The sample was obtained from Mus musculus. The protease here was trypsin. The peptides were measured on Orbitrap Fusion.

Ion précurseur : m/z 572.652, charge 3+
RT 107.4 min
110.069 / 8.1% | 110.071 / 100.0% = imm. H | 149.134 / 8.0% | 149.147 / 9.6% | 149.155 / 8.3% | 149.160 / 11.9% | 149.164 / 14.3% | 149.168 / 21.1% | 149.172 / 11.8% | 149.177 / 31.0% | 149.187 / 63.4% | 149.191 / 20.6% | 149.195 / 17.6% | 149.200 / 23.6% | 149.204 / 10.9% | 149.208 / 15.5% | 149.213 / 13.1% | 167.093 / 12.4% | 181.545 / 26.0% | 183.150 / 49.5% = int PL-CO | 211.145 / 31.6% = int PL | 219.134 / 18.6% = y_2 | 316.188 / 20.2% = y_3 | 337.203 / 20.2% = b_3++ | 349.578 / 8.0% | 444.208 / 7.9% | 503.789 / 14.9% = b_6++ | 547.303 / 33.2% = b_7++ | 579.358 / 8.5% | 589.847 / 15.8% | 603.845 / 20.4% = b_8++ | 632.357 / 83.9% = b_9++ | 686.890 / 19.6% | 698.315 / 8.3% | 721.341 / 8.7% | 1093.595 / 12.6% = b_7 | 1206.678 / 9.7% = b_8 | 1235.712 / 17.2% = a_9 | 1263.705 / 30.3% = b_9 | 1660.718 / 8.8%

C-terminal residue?
S, serine.

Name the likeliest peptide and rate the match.
[TMTpro]-RPDLYGSLGHPLS
Est. probability: 0.99

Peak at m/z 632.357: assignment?
m/z 632.357 represents b_9++, namely the first 9 residues (RPDLYGSLG), charge 2+.